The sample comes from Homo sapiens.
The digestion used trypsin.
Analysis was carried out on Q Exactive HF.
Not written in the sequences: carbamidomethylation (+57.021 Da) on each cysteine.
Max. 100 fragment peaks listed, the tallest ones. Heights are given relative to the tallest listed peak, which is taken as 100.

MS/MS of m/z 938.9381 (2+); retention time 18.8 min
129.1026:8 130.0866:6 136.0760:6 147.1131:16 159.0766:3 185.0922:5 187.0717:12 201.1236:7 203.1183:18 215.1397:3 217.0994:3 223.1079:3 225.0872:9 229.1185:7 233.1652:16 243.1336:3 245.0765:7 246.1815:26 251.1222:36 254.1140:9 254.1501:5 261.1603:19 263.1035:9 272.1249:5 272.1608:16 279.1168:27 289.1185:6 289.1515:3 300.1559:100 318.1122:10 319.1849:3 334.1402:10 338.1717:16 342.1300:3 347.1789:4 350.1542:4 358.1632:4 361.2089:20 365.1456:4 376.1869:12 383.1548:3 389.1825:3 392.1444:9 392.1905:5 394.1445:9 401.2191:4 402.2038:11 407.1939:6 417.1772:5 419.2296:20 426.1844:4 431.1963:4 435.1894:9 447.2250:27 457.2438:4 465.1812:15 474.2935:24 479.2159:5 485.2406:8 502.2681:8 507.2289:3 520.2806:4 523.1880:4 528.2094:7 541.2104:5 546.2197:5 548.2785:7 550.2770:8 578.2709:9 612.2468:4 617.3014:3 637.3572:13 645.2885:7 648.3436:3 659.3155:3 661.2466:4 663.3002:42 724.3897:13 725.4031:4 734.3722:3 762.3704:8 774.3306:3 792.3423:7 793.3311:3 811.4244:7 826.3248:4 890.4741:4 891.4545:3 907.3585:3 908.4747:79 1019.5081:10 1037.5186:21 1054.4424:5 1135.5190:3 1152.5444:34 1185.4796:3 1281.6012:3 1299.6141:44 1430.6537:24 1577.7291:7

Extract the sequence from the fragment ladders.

Taking the precursor at m/z 938.9381 with its charge of 2+, we get a neutral mass of 1875.862 Da.

y ladder as read from the C-terminus, with water plus a proton (19.018) as the base:
y1 147.1131: +128.0953 = K
y2 246.1815: +99.0684 = V
y3 361.2089: +115.0274 = D
y4 474.2935: +113.0846 = L/I
y5 637.3572: +163.0637 = Y
y6 724.3897: +87.0325 = S
y7 811.4244: +87.0347 = S
y8 908.4747: +97.0503 = P
y9 1037.5186: +129.0439 = E
y10 1152.5444: +115.0258 = D
y11 1299.6141: +147.0697 = F
y12 1430.6537: +131.0396 = M
y13 1577.7291: +147.0754 = F
Last y -> MH+ (whole peptide): 299.14 = an unassigned stretch

Starting from a proton (1.007), the b series reads from the N-terminus:
b? 187.0717: +186.0644 = a gap that fits W, or A + D, or E + G (order open)
b? 300.1559: +113.0842 = L/I
b? 447.2250: +147.0691 = F
b? 578.2709: +131.0459 = M

Reading, N- to C-terminus: (186.0644 Da)LFMFDEPSSYLDVK (unresolved stretches are given as masses). Leu and Ile weigh the same, so both are written L.

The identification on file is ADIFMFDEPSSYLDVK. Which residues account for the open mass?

186.0644 = AD (calculated 186.064)
Total: 1875.860 Da calculated, 1875.862 Da from the precursor.

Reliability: secure
Identified fragments:
y1-18: 129.1026
y1-17: 130.0866
imm(Y): 136.0760
y1: 147.1131
a2: 159.0766
PS internal: 185.0922
b2: 187.0717
DI-28 internal: 201.1236
DI internal: 229.1185
IF-28 internal: 233.1652
DE internal: 245.0765
y2: 246.1815
FM-28 internal: 251.1222
PSS-18 internal: 254.1140
IF internal: 261.1603
FD internal: 263.1035
PSS internal: 272.1249
a3: 272.1608
FM internal: 279.1168
b3: 300.1559
DEP internal: 342.1300
y3: 361.2089
DIF internal: 376.1869
FDE internal: 392.1444
MFD internal: 394.1445
a4: 419.2296
FMF internal: 426.1844
PSSY internal: 435.1894
b4: 447.2250
y4: 474.2935
SYLD internal: 479.2159
DIFM internal: 507.2289
MFDE internal: 523.1880
FMFD internal: 541.2104
b5: 578.2709
y5: 637.3572
PSSYLD internal: 663.3002
y6: 724.3897
y7: 811.4244
y8-17: 891.4545
y8: 908.4747
y9-18: 1019.5081
y9: 1037.5186
y10-17: 1135.5190
y10: 1152.5444
y11-18: 1281.6012
y11: 1299.6141
y12: 1430.6537
y13: 1577.7291